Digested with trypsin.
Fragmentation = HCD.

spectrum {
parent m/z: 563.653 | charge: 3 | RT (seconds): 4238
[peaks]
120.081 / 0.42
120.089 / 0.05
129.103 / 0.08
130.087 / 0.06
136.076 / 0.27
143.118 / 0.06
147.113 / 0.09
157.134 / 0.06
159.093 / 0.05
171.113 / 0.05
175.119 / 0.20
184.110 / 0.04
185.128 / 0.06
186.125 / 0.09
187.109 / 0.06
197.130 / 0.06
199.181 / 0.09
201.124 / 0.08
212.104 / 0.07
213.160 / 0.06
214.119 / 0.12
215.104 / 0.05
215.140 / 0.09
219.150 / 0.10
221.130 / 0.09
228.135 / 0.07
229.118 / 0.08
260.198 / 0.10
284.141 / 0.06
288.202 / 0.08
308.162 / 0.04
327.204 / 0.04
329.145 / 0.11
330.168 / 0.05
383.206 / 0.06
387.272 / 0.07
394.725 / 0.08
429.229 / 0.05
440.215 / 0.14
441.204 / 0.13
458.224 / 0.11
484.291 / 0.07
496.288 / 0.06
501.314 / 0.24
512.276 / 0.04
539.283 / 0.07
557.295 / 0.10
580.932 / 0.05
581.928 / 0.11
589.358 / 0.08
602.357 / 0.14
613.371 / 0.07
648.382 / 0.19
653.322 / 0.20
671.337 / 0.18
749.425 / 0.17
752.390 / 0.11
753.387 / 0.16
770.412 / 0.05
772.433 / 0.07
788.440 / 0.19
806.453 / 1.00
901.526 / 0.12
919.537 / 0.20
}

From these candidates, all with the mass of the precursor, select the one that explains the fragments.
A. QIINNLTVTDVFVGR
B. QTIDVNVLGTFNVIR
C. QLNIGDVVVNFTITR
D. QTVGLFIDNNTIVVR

Selected: B, QTIDVNVLGTFNVIR. In terms of matched b and y ions, the counts are 1 for A, 12 for B, 1 for C and 1 for D.

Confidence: very strong
Peaks accounted for: 806.45 = y7, 120.08 = immonium F, 501.31 = y4, 919.54 = y8, 653.32 = b6-H2O, 175.12 = y1, 788.44 = y7-H2O, 648.38 = y5, 671.34 = b6, 749.43 = y6, 440.22 = b4-H2O, 901.53 = y8-H2O, 214.12 = VN internal, 752.39 = b7-H2O, 458.22 = b4, 329.15 = DVN internal, 557.30 = b5, 186.13 = VN-CO internal, 215.14 = TI internal, 229.12 = ID internal, 394.73 = y7-H2O++, 288.20 = y2, 201.12 = ID-CO internal, 212.10 = b2-H2O, 772.43 = y14-NH3++, 539.28 = b5-H2O, 484.29 = y4-NH3, 387.27 = y3, 143.12 = LG-CO internal, 197.13 = TI-H2O internal, 187.11 = DV-CO internal, 213.16 = VL internal, 330.17 = TID internal, 215.10 = DV internal, 171.11 = LG internal, 770.41 = b7, 327.20 = NVL internal